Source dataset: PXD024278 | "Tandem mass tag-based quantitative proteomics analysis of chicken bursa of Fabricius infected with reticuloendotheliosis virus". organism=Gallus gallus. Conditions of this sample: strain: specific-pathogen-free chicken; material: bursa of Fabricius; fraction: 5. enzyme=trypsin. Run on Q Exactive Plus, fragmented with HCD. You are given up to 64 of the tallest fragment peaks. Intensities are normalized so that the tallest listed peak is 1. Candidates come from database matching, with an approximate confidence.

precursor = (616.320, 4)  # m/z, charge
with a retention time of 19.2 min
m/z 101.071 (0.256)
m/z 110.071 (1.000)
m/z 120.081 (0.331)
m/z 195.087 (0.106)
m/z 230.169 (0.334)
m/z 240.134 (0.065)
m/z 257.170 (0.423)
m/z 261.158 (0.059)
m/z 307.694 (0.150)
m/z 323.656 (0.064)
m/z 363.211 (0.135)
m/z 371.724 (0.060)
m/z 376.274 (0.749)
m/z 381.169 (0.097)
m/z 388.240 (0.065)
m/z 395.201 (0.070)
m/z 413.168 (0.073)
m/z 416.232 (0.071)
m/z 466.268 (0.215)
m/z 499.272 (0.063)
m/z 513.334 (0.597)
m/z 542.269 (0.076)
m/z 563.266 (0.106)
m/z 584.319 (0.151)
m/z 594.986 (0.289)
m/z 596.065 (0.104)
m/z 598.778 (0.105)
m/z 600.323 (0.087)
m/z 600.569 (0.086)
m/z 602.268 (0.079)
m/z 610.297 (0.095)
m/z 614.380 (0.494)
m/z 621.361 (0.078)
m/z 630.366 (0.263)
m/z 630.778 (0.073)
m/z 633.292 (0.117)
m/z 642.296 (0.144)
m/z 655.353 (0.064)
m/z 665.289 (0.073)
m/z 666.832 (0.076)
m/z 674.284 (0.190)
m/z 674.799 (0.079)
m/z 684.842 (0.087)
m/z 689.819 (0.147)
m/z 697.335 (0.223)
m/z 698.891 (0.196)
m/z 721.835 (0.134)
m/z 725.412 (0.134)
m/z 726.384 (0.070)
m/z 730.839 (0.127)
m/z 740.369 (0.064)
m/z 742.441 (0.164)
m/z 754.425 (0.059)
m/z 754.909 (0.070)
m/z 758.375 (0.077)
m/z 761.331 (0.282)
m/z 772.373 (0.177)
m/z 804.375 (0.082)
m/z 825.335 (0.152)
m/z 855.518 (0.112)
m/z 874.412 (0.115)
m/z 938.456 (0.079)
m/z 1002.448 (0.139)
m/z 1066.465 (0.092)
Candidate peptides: {"(tmt)-GEM(ox)M(ox)DLQHGSLFLQTHK(tmt)": 0.99}
PTMs: a TMT 6/10/11-plex tag on the N-terminus, oxidation on M3, oxidation on M4 and a TMT 6/10/11-plex tag on K17
Elemental formula: C101[13C]8H174N26[15N]2O32S2
Calculated mass: 2461.2499 Da
Share of listed intensity explained: 74%
Bond coverage: 13 of 16
Observed mass: 2461.251 Da
Explained peaks:
m/z 101.071 (0.256) [imm(Q)]
m/z 110.071 (1.000) [imm(H)]
m/z 120.081 (0.331) [imm(F)]
m/z 195.087 (0.106) [int(HG)]
m/z 230.169 (0.334) [cleaved tag]
m/z 240.134 (0.065) [unknown]
m/z 257.170 (0.423) [y(2)^2]
m/z 261.158 (0.059) [int(LF)]
m/z 307.694 (0.150) [y(3)^2]
m/z 323.656 (0.064) [unknown]
m/z 363.211 (0.135) [y(4)-NH3^2]
m/z 371.724 (0.060) [y(4)^2]
m/z 376.274 (0.749) [y(1)]
m/z 381.169 (0.097) [unknown]
m/z 388.240 (0.065) [a(2)]
m/z 395.201 (0.070) [int(HGSL)]
m/z 413.168 (0.073) [unknown]
m/z 416.232 (0.071) [b(2)]
m/z 466.268 (0.215) [y(10)^3]
m/z 499.272 (0.063) [b(3)-CH4SO]
m/z 513.334 (0.597) [y(2)]
m/z 542.269 (0.076) [unknown]
m/z 563.266 (0.106) [b(3)]
m/z 584.319 (0.151) [unknown]
m/z 594.986 (0.289) [unknown]
m/z 596.065 (0.104) [unknown]
m/z 598.778 (0.105) [unknown]
m/z 600.323 (0.087) [parent-CH4SO^4]
m/z 600.569 (0.086) [parent-CH4SO^4+i]
m/z 602.268 (0.079) [b(8)^2]
m/z 610.297 (0.095) [unknown]
m/z 614.380 (0.494) [y(3)]
m/z 621.361 (0.078) [y(9)-H2O^2]
m/z 630.366 (0.263) [y(9)^2]
m/z 630.778 (0.073) [b(9)^2]
m/z 633.292 (0.117) [unknown]
m/z 642.296 (0.144) [unknown]
m/z 655.353 (0.064) [unknown]
m/z 665.289 (0.073) [b(10)-H2O^2]
m/z 666.832 (0.076) [unknown]
m/z 674.284 (0.190) [b(10)^2]
m/z 674.799 (0.079) [unknown]
m/z 684.842 (0.087) [unknown]
m/z 689.819 (0.147) [unknown]
m/z 697.335 (0.223) [unknown]
m/z 698.891 (0.196) [y(10)^2]
m/z 721.835 (0.134) [b(11)-H2O^2]
m/z 725.412 (0.134) [y(4)-NH3]
m/z 726.384 (0.070) [unknown]
m/z 730.839 (0.127) [b(11)^2]
m/z 740.369 (0.064) [unknown]
m/z 742.441 (0.164) [y(4)]
m/z 754.425 (0.059) [y(11)-NH3^2]
m/z 754.909 (0.070) [unknown]
m/z 758.375 (0.077) [unknown]
m/z 761.331 (0.282) [b(5)-CH4SO]
m/z 772.373 (0.177) [unknown]
m/z 804.375 (0.082) [b(12)^2]
m/z 825.335 (0.152) [b(5)]
m/z 855.518 (0.112) [y(5)]
m/z 874.412 (0.115) [b(6)-CH4SO]
m/z 938.456 (0.079) [unknown]
m/z 1002.448 (0.139) [unknown]
m/z 1066.465 (0.092) [b(7)]